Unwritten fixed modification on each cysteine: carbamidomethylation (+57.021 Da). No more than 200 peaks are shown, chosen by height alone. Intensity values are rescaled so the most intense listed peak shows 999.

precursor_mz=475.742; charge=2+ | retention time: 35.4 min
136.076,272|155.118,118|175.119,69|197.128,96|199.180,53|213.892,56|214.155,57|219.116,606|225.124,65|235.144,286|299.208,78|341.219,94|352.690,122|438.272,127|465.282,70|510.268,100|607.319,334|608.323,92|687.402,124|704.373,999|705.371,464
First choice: M(+15.99)VPPSFTR (confidence 99%)
Calculated mass: 949.4691 Da | Explained intensity: 67% | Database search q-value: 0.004 | Protein match: Titin (Ttn, A2ASS6) | Protein positions: 6685-6692 | Measured neutral mass: 949.469 Da
Fragment ions: 175.119 is y1, 197.128 is internal VP, 219.116 is a2, 352.690 is y6++, 510.268 is y4, 607.319 is y5, 608.323 is y5 13C, 704.373 is y6, 705.371 is y6 13C

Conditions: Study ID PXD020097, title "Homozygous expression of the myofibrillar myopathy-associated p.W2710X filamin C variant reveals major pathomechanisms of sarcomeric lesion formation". Sample from Mus musculus. The sample: material: soleus muscle fiber sarcoplasm, laser-microdissected; extract: tryptic digest. Proteins were digested with trypsin. Instrument = Q Exactive.